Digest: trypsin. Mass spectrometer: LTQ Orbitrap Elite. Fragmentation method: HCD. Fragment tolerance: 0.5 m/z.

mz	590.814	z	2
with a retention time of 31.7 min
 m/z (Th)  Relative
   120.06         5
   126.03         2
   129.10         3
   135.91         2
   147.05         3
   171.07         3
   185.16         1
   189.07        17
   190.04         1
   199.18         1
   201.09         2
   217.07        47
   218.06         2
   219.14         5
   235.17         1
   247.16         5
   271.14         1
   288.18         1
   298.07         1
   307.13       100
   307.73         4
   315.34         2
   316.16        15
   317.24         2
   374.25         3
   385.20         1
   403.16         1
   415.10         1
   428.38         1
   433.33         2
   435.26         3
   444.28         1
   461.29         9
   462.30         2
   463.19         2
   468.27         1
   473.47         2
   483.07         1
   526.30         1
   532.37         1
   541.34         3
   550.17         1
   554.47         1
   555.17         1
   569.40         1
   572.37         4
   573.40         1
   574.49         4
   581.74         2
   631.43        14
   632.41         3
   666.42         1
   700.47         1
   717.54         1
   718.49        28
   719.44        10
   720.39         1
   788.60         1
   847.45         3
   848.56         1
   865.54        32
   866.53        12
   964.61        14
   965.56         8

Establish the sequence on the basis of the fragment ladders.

With a charge of 2+, the precursor at m/z 590.814 amounts to 1179.613 Da as a neutral molecule.

The y-ion series, read from the C-terminus, with a start of 19.018 (water plus a proton):
y1 147.05: +128.03 = K/Q
y3 374.25: +227.20 = a gap (could be A + R, or K/Q + V, or L/I + N, in either order)
y4 461.29: +87.04 = S
y5 574.49: +113.20 = L/I
y6 631.43: +56.94 = G
y7 718.49: +87.06 = S
y8 865.54: +147.05 = F
y9 964.61: +99.07 = V
Final y -> MH+: 216.01 = a gap (could be C + L/I, or D + T, or E + S, in either order)

The b-ion series, read from the N-terminus, with a start of 1.007 (one proton):
b2 217.07: +216.06 = a gap (could be C + L/I, or D + T, or E + S, in either order)
b3 316.16: +99.09 = V

These singly charged ions give only part of the sequence: [216.06]VFSGLS[227.20](K/Q). Mass does not tell L from I, so L stands for either.

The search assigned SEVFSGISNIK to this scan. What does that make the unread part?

The gap of 216.06 is SE, calculated 216.075.
The gap of 227.20 is NI, calculated 227.127.
Total: 1179.614 Da calculated, 1179.613 Da from the precursor.

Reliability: 0.99
Fragment annotation:
y6-H2O 2+ 307.13
b2 217.07
y8 865.54
y7 718.49
a2 189.07
b3 316.16
y6 631.43
y9 964.61
y8 M+1 866.53
y7 M+1 719.44
y4 461.29
y9 M+1 965.56
Imm-F 120.06
y5 574.49
y6 M+1 632.41
y3 374.25
y1 147.05
y8-H2O 847.45
y1-H2O 129.10
a4 435.26
y8 2+ 433.33
y4 M+1 462.30